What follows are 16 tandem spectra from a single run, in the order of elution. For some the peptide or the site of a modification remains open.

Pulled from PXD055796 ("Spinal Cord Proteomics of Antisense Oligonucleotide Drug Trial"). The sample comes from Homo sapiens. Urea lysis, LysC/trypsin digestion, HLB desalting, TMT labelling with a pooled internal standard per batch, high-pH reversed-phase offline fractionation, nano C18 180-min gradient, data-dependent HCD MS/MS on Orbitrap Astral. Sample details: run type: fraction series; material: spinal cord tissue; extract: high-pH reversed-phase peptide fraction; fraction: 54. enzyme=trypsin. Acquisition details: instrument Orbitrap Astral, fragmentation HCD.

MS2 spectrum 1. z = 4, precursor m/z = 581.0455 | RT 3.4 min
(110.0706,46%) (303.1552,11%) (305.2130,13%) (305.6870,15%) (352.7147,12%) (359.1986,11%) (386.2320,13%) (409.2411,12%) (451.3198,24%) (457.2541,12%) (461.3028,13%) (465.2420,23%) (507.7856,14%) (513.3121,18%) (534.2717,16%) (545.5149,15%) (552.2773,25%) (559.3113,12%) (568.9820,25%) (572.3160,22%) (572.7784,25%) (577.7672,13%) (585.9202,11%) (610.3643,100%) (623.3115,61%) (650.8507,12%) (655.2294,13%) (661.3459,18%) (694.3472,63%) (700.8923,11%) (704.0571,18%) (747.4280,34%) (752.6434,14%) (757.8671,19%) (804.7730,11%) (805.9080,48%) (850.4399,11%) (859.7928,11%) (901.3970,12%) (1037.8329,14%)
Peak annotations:
- H immonium, 110.0706
- whole tag, 305.2130
- y5++, 305.6870
- b1+, 465.2420
- y4+, 513.3121
- b2+, 552.2773
- y5+, 610.3643
- b3+, 623.3115
- b4+, 694.3472
- y6+, 747.4280
- y13++, 757.8671
Leading candidate: [+304.2071]-C[+57.0215]SAALADEDHSLHPPLQR (0.90)

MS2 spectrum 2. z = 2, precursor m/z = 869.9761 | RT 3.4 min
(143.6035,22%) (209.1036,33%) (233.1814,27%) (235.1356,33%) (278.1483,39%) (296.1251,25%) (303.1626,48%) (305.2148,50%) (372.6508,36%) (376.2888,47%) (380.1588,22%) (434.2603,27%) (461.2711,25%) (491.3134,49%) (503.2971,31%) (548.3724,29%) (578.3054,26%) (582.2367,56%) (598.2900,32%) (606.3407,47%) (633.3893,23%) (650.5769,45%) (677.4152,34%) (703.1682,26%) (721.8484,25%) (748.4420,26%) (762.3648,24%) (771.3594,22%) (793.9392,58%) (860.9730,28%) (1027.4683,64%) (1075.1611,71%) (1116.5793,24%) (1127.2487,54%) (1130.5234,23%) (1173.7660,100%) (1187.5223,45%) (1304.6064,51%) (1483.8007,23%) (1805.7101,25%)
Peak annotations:
- whole tag, 305.2148
- a1+, 376.2888
- b2+, 491.3134
- y2+, 548.3724
- b3+, 606.3407
- y3+, 677.4152
- p-H2O++, 860.9730
- y7-NH3+, 1116.5793
Leading candidate: [+304.2071]-VSDINDNEPK[+304.2071] (0.90)

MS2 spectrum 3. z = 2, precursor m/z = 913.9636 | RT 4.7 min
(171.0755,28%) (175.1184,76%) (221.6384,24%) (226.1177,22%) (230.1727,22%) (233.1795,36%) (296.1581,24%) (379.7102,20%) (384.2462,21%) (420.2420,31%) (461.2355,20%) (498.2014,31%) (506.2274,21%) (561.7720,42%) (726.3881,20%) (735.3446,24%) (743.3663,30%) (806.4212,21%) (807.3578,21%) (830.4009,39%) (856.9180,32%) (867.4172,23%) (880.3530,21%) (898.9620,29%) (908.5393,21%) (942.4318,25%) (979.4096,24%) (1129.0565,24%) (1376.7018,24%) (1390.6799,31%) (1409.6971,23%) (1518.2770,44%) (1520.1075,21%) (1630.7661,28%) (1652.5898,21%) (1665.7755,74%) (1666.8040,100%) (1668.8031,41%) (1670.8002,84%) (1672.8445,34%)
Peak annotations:
- y1+, 175.1184
- b1+, 420.2420
- b5+, 867.4172
- y13-NH3+, 1390.6799
Leading candidate: [+304.2071]-DQMSTSSVQALAER (0.60)

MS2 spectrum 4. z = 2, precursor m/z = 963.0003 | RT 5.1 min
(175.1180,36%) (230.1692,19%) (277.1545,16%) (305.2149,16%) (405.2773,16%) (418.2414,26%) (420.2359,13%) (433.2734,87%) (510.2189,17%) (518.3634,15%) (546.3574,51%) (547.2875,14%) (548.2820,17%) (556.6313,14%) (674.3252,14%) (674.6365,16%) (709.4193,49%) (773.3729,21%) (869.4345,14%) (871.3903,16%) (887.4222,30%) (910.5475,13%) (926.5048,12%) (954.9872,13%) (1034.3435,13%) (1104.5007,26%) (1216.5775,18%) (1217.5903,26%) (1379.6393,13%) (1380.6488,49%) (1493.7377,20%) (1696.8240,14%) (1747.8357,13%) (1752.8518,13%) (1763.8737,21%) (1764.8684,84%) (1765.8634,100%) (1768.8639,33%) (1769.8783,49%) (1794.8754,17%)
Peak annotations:
- y1+, 175.1180
- whole tag, 305.2149
- a1+, 405.2773
- y4+, 418.2414
- b1+, 433.2734
- a2+, 518.3634
- b2+, 546.3574
- y5+, 547.2875
- b3+, 709.4193
- y7+, 773.3729
- y8+, 887.4222
- y11+, 1216.5775
- y11+ isotope, 1217.5903
- y12+, 1379.6393
Leading candidate: [+304.2071]-QIYLSENPEETAAR (0.99)

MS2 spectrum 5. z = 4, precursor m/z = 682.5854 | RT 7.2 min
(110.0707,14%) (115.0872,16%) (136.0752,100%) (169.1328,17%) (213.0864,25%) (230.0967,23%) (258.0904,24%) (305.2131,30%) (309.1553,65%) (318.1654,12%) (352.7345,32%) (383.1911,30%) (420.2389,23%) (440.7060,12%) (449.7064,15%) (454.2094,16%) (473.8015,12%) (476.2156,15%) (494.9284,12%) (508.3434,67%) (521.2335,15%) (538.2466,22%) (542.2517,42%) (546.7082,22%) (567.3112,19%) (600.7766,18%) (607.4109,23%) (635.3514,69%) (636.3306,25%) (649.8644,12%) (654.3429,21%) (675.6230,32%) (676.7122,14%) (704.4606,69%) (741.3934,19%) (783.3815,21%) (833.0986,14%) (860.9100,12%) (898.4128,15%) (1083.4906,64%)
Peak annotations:
- Y immonium, 136.0752
- internal-PD, 213.0864
- internal-PC[+57.0215]-CO, 230.0967
- internal-PC[+57.0215], 258.0904
- whole tag, 305.2131
- internal-PPN, 309.1553
- y4++, 352.7345
- b1+, 420.2389
- internal-PC[+57.0215]PV, 454.2094
- y2+, 508.3434
- internal-PDPPN, 521.2335
- b2+, 567.3112
- y3+, 607.4109
- y9++, 635.3514
- b3-H2O+, 636.3306
- b3+, 654.3429
- y4+, 704.4606
- y11++, 741.3934
- b4+, 783.3815
- b5+, 898.4128
- b7+, 1083.4906
Leading candidate: [+304.2071]-DFSEDQGYPDPPNPC[+57.0215]PVGK[+304.2071] (0.99)

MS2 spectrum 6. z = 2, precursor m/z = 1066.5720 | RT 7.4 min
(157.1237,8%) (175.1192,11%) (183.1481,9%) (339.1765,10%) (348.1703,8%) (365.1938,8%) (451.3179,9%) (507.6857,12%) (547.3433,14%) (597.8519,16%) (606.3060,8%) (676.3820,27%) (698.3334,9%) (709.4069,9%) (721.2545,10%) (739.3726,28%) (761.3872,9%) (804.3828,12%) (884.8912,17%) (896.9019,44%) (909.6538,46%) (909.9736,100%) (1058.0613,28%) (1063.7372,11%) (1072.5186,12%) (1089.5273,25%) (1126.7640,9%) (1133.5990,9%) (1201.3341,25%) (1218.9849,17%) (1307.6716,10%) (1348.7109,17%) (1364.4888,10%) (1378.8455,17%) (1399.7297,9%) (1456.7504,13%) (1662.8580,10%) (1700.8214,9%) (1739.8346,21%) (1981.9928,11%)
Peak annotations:
- y1+, 451.3179
- b2+, 547.3433
- y7-H2O++, 606.3060
- b3+, 676.3820
- y3+, 709.4069
- p-NH3++, 1058.0613
- y9+, 1456.7504
Leading candidate: [+304.2071]-EIENLTQQYEEK[+304.2071] (0.90)

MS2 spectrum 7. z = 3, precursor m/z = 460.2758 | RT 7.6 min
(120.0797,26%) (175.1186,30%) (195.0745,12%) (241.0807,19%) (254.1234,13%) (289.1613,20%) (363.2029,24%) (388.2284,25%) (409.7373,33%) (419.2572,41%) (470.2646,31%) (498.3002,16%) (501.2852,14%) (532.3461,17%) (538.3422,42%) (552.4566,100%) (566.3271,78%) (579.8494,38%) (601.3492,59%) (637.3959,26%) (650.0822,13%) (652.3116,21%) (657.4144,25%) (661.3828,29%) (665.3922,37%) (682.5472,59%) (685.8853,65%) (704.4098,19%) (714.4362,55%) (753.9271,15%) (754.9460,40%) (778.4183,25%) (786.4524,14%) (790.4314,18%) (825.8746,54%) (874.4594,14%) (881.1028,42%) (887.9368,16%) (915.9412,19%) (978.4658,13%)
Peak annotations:
- F immonium, 120.0797
- y1+, 175.1186
- y2+, 289.1613
- y3+, 388.2284
- b1+, 419.2572
- y4-NH3+, 470.2646
- b2+, 566.3271
- y5+, 601.3492
- a3+, 637.3959
- b3+, 665.3922
- y6+, 714.4362
Leading candidate: [+304.2071]-NFVINVVNR (0.99)

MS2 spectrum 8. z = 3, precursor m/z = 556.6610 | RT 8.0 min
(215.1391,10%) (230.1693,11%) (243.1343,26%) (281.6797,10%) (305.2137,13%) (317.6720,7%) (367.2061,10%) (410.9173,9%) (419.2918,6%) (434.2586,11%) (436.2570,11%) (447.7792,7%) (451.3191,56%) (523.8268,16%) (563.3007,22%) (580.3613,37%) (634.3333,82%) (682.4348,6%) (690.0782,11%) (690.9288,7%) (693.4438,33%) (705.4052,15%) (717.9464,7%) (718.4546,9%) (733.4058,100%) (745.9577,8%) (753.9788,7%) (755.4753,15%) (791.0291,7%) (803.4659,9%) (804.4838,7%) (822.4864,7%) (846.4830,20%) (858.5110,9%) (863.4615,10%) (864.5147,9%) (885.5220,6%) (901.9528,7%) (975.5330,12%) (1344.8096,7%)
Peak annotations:
- internal-LE-CO, 215.1391
- internal-LE, 243.1343
- y2-H2O++, 281.6797
- whole tag, 305.2137
- b1+, 434.2586
- y1+, 451.3191
- b2+, 563.3007
- y2+, 580.3613
- b3+, 634.3333
- y3+, 693.4438
- a4+, 705.4052
- b4+, 733.4058
- y4-H2O+, 804.4838
- y4+, 822.4864
- b5+, 846.4830
- b6+, 975.5330
Leading candidate: [+304.2071]-EEAVLELEK[+304.2071] (0.99)

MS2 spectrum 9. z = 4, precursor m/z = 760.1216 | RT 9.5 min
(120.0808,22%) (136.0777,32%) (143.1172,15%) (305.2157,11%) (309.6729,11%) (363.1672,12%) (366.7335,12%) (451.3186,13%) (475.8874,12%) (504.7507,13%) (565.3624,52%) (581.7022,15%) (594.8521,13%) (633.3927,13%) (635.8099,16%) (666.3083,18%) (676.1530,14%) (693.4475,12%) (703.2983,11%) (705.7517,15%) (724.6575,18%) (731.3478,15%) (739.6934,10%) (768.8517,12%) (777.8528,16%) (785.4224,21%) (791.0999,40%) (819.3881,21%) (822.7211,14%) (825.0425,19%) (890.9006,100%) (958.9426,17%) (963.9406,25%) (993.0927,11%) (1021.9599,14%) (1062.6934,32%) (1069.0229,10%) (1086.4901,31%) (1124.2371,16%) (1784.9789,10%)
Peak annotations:
- Y immonium, 136.0777
- whole tag, 305.2157
- y1+, 451.3186
- y2+, 565.3624
- b13++, 890.9006
- b15++, 1021.9599
- b16++, 1086.4901
Leading candidate: [+304.2071]-LRGDDEEGEC[+57.0215]SIDYVEMAVNK[+304.2071] (0.90)

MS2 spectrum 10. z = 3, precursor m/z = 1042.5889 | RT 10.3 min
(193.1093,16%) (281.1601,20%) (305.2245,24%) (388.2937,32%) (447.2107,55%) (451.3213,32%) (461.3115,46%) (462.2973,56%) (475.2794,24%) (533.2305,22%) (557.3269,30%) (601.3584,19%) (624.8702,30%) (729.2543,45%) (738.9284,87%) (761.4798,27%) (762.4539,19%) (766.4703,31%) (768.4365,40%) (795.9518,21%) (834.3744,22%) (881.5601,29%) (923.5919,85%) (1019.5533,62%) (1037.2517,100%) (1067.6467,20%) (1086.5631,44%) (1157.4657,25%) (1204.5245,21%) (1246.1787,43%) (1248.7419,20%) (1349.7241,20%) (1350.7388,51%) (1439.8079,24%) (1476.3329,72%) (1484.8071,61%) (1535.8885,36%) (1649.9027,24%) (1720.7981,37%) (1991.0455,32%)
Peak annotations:
- b2++, 462.2973
- b5++, 624.8702
- b7++, 738.9284
- y10++, 768.4365
- b8++, 795.9518
- b2+, 923.5919
- b5+, 1248.7419
- b17++, 1476.3329
- y10+, 1535.8885
- y11+, 1649.9027
- y14-H2O+, 1991.0455
Leading candidate: [+304.2071]-WK[+304.2071]PPMIDNPSYQGIWK[+304.2071]PR (0.90)

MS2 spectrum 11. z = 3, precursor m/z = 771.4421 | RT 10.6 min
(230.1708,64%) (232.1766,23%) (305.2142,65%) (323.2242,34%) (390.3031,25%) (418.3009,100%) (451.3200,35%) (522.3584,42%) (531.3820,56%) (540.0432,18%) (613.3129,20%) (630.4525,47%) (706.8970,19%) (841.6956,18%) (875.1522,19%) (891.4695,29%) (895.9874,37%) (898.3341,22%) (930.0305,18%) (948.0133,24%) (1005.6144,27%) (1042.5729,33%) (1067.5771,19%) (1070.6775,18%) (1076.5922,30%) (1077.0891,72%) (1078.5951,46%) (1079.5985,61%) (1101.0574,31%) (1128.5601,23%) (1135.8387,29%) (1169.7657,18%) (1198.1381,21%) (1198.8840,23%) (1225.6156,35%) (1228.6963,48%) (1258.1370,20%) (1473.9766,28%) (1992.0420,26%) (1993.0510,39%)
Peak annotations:
- whole tag, 305.2142
- a1+, 390.3031
- b1+, 418.3009
- y1+, 451.3200
- y2+, 522.3584
- b2+, 531.3820
- y8++, 613.3129
- b3+, 630.4525
- y13++, 891.4695
- b13++, 895.9874
- y14++, 948.0133
- b7-NH3+, 1070.6775
- y7+, 1128.5601
- y8+, 1225.6156
Leading candidate: [+304.2071]-LIVGLMRPPAYC[+57.0215]DAK[+304.2071] (0.99)

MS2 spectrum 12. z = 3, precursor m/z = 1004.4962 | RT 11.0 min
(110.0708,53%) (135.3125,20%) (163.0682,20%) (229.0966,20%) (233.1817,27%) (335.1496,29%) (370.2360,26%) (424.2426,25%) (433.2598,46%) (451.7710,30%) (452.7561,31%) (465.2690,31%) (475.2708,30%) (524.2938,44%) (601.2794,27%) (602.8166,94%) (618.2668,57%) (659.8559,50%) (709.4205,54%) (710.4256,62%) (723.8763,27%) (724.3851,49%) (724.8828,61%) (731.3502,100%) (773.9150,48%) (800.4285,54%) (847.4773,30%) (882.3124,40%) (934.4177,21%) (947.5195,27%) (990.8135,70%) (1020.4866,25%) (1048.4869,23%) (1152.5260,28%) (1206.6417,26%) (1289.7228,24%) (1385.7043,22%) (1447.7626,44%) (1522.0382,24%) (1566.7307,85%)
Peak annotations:
- H immonium, 110.0708
- y2+, 335.1496
- b8++, 602.8166
- y5+, 618.2668
- b4+, 709.4205
- b10++, 723.8763
- y6+, 731.3502
- b6+, 947.5195
Leading candidate: [+304.2071]-ALGYHTQELEVYQELSDLPGEC[+57.0215]R (0.90)

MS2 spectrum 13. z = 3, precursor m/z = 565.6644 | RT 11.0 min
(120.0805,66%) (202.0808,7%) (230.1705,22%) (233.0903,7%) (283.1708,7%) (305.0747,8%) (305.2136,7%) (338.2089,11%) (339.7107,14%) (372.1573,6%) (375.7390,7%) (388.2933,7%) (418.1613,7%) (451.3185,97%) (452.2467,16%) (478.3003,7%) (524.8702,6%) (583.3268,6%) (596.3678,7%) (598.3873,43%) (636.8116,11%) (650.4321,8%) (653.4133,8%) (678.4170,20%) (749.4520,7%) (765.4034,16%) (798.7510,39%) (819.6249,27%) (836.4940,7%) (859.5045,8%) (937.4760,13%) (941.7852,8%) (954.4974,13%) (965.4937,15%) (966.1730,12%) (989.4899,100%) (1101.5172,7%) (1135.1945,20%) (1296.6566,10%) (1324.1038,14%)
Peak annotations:
- F immonium, 120.0805
- whole tag, 305.2136
- y1+, 451.3185
- b1+, 452.2467
- y2+, 598.3873
- a3+, 650.4321
- b3+, 678.4170
- b4+, 749.4520
- b5+, 836.4940
- y4+, 859.5045
Leading candidate: [+304.2071]-M[+15.9949]ILASNFFK[+304.2071] (0.99)

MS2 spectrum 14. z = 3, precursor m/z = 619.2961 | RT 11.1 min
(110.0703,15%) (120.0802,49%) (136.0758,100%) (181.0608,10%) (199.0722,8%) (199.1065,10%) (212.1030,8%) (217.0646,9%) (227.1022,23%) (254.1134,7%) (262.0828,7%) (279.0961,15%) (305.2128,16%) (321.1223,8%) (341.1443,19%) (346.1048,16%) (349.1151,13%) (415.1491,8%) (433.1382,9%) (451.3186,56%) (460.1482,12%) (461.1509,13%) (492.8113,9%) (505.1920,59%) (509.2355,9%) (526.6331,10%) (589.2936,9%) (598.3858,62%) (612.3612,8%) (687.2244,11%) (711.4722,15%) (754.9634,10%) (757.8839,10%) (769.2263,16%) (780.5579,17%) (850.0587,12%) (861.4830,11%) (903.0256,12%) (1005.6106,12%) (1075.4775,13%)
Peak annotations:
- F immonium, 120.0802
- Y immonium, 136.0758
- b2-H2O+, 199.0722
- internal-PE-CO, 199.1065
- internal-NP, 212.1030
- internal-PE, 227.1022
- internal-YD, 279.0961
- whole tag, 305.2128
- internal-NPE, 341.1443
- b3-H2O+, 346.1048
- internal-SM[+15.9949]N, 349.1151
- y1+, 451.3186
- b4-H2O+, 460.1482
- internal-PEYD, 505.1920
- y2+, 598.3858
- b6-NH3+, 687.2244
- y3+, 711.4722
Leading candidate: [+42.0106]-SSM[+15.9949]NPEYDYLFK[+304.2071] (0.90)

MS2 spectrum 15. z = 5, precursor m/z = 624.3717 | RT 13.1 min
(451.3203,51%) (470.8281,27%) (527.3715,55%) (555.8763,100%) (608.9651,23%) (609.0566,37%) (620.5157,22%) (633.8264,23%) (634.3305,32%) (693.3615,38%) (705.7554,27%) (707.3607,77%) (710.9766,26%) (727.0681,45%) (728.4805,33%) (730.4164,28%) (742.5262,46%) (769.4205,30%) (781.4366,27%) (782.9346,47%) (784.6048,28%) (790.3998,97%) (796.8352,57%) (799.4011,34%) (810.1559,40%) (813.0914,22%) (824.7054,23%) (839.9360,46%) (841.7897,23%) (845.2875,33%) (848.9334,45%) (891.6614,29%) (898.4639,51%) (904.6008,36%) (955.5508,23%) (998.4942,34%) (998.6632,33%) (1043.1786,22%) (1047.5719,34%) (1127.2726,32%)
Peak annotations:
- y1+, 451.3203
- y3++, 470.8281
- y4++, 527.3715
- y5++, 555.8763
- b8++, 633.8264
- b8++ isotope, 634.3305
- b9++, 707.3607
- b11-H2O++, 790.3998
- b11++, 799.4011
- b12-H2O++, 839.9360
- b12++, 848.9334
- b13++, 898.4639
Leading candidate: [+304.2071]-TFYGLHQDFPSVVLVGLGK[+304.2071]K[+304.2071] (0.90)

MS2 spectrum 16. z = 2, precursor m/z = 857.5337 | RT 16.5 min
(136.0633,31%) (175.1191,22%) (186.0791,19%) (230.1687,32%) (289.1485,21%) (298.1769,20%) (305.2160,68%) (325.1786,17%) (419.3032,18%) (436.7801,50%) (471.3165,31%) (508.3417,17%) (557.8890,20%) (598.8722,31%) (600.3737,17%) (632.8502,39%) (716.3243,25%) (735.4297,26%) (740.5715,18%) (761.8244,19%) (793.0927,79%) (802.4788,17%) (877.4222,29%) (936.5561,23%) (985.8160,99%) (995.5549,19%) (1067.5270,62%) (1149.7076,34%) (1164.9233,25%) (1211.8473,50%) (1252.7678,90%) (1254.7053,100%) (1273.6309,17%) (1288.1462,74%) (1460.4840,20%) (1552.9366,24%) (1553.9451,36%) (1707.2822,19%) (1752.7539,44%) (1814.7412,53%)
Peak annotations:
- y1+, 175.1191
- whole tag, 305.2160
- y10+, 1149.7076
Leading candidate: [+304.2071]-FLPLPVVQLLDR (0.60)